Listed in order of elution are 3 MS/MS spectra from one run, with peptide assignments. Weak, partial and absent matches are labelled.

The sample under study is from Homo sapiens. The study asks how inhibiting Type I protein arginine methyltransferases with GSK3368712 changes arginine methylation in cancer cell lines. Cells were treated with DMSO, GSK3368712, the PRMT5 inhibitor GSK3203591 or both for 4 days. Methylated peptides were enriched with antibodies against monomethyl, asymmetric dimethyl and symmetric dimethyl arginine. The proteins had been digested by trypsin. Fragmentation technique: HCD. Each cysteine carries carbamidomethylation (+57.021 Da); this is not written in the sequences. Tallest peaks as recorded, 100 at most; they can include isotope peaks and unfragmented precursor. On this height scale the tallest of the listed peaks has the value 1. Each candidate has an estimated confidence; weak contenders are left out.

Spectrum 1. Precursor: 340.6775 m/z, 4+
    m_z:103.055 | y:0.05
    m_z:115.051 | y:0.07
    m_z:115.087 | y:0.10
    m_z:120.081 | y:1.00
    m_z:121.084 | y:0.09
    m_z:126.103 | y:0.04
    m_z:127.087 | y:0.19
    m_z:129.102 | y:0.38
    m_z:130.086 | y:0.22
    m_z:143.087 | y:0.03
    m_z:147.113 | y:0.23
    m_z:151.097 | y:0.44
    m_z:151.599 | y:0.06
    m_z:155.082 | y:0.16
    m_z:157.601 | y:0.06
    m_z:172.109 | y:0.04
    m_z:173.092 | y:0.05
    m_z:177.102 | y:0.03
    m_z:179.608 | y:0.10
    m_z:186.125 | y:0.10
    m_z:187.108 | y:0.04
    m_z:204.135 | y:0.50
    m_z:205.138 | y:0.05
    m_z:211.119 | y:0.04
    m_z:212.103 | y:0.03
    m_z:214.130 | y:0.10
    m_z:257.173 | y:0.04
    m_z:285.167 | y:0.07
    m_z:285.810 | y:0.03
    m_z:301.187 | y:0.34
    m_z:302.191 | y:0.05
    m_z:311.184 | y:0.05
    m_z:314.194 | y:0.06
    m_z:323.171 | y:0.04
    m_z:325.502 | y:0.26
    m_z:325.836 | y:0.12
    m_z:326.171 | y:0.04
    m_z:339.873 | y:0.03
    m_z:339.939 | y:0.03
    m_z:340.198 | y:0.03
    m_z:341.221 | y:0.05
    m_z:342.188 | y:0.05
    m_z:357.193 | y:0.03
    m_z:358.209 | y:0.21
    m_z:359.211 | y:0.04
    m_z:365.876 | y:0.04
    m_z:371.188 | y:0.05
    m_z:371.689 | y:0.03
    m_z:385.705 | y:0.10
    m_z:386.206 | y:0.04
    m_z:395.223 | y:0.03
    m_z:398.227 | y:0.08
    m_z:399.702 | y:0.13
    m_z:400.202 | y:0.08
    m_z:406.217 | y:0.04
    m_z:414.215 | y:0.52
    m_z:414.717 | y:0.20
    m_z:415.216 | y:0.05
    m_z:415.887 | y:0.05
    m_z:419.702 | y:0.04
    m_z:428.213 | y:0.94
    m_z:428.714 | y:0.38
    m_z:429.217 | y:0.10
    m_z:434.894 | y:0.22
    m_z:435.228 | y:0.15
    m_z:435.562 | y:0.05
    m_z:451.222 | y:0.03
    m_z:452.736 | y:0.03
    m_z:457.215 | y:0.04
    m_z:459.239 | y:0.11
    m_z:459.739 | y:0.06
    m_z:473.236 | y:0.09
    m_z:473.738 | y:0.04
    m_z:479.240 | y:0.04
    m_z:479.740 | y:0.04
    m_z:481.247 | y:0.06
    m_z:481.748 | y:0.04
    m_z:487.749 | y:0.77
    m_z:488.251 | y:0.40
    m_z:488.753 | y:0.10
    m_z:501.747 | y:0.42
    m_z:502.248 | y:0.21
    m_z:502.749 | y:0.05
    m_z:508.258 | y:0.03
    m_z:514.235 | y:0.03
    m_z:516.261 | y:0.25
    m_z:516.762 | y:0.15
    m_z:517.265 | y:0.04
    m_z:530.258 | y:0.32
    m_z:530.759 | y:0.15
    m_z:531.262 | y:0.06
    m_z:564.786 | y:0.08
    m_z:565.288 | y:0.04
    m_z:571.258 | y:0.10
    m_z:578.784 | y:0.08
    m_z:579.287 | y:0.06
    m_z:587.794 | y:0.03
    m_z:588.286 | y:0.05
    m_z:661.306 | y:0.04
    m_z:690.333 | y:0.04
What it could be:
1. GGR(me)GGGDR(me)GGFGPGK (prob. 0.85)
Mass error: +0.4 ppm
Backbone bonds with an ion: 13 of 14
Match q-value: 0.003
Protein match: RNA-binding protein FUS (FUS, P35637)
Ions assigned: 147.113 = y1 +K, 204.135 = y2 +G, 301.187 = y3 +P, 151.097 = y3++, 358.209 = y4 +G, 179.608 = y4++, 395.223 = y8++, 452.736 = y9++ +D, 481.247 = y10++ +G, 415.887 = y13+++ +R(me)GG, 434.894 = y14+++ +G, 115.051 = b2 +GG, 285.167 = b3 +R(me), 143.087 = b3++, 571.258 = b7, 371.188 = b8++ +R(me), 399.702 = b9++ +G, 428.213 = b10++ +G, 285.810 = b10+++, 501.747 = b11++ +F, 530.258 = b12++ +G, 578.784 = b13++ +P, 129.102 = y1-H2O, 130.086 = y1-NH3, 186.125 = y2-H2O, 187.108 = y2-NH3, 340.198 = y4-H2O, 419.702 = b10-NH3++, 257.173 = a3, 127.087 = int. GP-CO, 155.082 = int. GP, 212.103 = int. GPG, 342.188 = int. GR(me)GG, 120.081 = immonium F, 121.084 = immonium F isotope, 151.599 = y3++ isotope, 205.138 = y2 isotope, 302.191 = y3 isotope, 359.211 = y4 isotope, 371.689 = b8++ isotope, 400.202 = b9++ isotope, 428.714 = b10++ isotope, 429.217 = b10++ 2nd isotope, 435.228 = y14+++ isotope, 435.562 = y14+++ 2nd isotope, 481.748 = y10++ isotope, 502.248 = b11++ isotope, 502.749 = b11++ 2nd isotope, 530.759 = b12++ isotope, 531.262 = b12++ 2nd isotope, 579.287 = b13++ isotope

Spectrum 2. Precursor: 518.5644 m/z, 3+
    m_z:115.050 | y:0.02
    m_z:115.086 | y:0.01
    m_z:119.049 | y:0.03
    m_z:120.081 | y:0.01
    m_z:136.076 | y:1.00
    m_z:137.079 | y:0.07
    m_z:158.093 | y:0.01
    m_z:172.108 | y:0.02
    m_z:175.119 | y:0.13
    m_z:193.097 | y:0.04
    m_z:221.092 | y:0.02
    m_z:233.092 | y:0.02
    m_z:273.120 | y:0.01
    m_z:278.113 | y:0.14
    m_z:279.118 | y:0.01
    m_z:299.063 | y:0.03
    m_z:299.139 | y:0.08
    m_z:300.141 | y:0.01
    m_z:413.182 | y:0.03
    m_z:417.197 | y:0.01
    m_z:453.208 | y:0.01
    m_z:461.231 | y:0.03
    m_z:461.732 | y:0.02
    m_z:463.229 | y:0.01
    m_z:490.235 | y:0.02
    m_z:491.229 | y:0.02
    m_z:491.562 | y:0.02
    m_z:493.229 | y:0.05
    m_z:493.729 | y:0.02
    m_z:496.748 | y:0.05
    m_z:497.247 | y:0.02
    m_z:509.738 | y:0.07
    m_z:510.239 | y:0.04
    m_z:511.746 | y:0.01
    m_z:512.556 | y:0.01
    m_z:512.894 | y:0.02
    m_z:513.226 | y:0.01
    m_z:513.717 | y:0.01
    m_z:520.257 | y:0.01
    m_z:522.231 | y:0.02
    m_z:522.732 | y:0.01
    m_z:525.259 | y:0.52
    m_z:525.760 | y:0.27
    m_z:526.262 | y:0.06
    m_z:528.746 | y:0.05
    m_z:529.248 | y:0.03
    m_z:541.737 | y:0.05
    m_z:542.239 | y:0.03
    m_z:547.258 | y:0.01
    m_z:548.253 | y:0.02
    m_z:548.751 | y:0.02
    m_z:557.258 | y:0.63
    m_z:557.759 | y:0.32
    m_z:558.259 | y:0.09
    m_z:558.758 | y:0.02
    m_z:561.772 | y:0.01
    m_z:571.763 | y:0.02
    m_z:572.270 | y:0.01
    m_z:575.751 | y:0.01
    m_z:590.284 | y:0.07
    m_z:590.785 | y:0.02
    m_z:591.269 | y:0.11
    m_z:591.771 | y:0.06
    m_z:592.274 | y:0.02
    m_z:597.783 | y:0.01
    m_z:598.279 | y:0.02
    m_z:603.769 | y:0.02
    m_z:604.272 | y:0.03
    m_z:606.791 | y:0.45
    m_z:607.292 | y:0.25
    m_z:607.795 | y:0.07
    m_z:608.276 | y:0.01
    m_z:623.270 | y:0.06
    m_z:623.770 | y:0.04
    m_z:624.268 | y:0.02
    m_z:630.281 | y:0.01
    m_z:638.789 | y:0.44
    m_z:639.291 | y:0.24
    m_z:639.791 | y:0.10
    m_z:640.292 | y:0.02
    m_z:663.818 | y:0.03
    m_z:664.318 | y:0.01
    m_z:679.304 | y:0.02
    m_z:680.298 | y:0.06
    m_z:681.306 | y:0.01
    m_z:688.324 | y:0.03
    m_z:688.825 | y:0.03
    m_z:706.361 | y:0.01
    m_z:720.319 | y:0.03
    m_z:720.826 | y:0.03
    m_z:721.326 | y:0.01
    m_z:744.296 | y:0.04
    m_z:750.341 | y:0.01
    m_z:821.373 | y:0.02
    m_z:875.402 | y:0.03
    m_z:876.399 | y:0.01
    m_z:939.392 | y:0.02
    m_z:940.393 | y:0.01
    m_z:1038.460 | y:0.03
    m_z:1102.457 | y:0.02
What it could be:
1. GGYYGAGR(me2)GSM(ox)YDR (prob. 0.90)
Mass error: -1.0 ppm
Backbone bonds with an ion: 8 of 13
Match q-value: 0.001
Protein match: Heterogeneous nuclear ribonucleoprotein H3 (HNRNPH3, P31942)
Ions assigned: 175.119 = y1 +R, 453.208 = y3 +YD, 744.296 = y6 +GSM(ox), 493.229 = y8++ +GR(me2), 528.746 = y9++ +A, 557.258 = y10++ +G, 638.789 = y11++ +Y, 720.319 = y12++ +Y, 115.050 = b2 +GG, 278.113 = b3 +Y, 158.093 = y1-NH3, 273.120 = y2-NH3, 680.298 = y6-CH4SO, 461.231 = y8-CH4SO++, 496.748 = y9-CH4SO++, 525.259 = y10-CH4SO++, 548.253 = y10-H2O++, 606.791 = y11-CH4SO++, 630.281 = y11-NH3++, 688.324 = y12-CH4SO++, 512.556 = parent-H2O+++, 193.097 = int. GY-CO, 221.092 = int. GY, 136.076 = immonium Y, 137.079 = immonium Y isotope, 279.118 = b3 isotope, 461.732 = y8-CH4SO++ isotope, 493.729 = y8++ isotope, 497.247 = y9-CH4SO++ isotope, 512.894 = parent-H2O+++ isotope, 513.226 = parent-H2O+++ 2nd isotope, 525.760 = y10-CH4SO++ isotope, 526.262 = y10-CH4SO++ 2nd isotope, 529.248 = y9++ isotope, 548.751 = y10-H2O++ isotope, 557.759 = y10++ isotope, 558.259 = y10++ 2nd isotope, 558.758 = y10++ 3rd isotope, 607.292 = y11-CH4SO++ isotope, 607.795 = y11-CH4SO++ 2nd isotope, 639.291 = y11++ isotope, 639.791 = y11++ 2nd isotope, 640.292 = y11++ 3rd isotope, 681.306 = y6-CH4SO isotope, 688.825 = y12-CH4SO++ isotope, 720.826 = y12++ isotope, 721.326 = y12++ 2nd isotope

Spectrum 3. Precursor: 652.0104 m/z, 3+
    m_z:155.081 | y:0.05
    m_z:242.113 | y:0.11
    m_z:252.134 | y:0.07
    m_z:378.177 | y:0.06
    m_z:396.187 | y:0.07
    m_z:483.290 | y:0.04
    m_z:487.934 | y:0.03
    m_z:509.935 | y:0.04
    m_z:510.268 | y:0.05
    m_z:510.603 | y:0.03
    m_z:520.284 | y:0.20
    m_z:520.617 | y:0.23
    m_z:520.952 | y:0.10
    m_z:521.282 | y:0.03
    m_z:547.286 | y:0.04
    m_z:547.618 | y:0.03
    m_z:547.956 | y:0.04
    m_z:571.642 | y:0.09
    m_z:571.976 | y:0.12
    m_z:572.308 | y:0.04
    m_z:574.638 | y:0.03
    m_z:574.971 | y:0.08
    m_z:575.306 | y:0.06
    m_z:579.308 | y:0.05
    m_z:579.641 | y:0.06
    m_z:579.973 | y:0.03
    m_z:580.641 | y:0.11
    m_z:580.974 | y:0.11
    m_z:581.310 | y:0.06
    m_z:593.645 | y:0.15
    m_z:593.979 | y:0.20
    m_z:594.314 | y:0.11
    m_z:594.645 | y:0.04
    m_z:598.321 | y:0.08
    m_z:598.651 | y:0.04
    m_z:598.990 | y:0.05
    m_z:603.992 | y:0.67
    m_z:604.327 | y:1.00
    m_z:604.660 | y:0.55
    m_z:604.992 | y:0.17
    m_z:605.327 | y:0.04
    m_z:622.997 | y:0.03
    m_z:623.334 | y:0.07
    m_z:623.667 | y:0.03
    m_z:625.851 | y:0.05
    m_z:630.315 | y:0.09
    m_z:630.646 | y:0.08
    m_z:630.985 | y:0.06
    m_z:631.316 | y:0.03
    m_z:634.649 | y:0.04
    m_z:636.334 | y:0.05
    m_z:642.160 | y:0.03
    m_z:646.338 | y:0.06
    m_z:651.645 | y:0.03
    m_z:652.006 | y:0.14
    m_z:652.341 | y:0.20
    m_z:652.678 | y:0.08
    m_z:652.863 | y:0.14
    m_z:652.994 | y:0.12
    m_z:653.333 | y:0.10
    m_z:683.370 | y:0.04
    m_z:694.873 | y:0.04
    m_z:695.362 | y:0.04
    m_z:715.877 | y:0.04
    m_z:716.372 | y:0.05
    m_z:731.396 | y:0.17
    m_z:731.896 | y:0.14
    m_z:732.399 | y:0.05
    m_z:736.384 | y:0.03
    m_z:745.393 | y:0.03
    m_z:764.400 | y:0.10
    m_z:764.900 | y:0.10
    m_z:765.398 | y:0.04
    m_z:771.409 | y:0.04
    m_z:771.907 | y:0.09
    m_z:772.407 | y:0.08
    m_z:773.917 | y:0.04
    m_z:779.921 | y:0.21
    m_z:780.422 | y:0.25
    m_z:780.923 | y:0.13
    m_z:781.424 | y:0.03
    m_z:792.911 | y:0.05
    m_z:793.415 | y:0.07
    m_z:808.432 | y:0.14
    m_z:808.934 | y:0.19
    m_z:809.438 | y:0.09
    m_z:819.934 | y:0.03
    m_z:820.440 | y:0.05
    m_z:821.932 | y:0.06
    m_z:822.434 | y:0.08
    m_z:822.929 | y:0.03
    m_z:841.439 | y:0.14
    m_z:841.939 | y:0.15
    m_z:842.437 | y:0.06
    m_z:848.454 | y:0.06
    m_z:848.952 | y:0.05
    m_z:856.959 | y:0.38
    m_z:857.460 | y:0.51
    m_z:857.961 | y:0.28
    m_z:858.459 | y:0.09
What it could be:
1. SGPPGPPGGPGMPPGGR(me2)GR(me2)GR (prob. 0.30)
Ions assigned: 483.290 = y9++, 625.851 = y12++ +PGM, 731.396 = y15++ +PGG, 779.921 = y16++ +P, 808.432 = y17++ +G, 856.959 = y18++ +P, 571.642 = y18+++, 603.992 = y19+++ +P, 622.997 = y20+++ +G, 242.113 = b3 +SGP, 396.187 = b5 +PG, 771.409 = y16-NH3++, 378.177 = b5-H2O, 646.338 = parent-NH3+++, 652.006 = parent+++, 252.134 = int. GPP, 571.976 = y18+++ isotope, 572.308 = y18+++ 2nd isotope, 604.327 = y19+++ isotope, 604.660 = y19+++ 2nd isotope, 604.992 = y19+++ 3rd isotope, 652.341 = parent+++ isotope, 652.678 = parent+++ 2nd isotope, 731.896 = y15++ isotope, 732.399 = y15++ 2nd isotope, 780.422 = y16++ isotope, 780.923 = y16++ 2nd isotope, 781.424 = y16++ 3rd isotope, 808.934 = y17++ isotope, 809.438 = y17++ 2nd isotope, 857.460 = y18++ isotope, 857.961 = y18++ 2nd isotope, 858.459 = y18++ 3rd isotope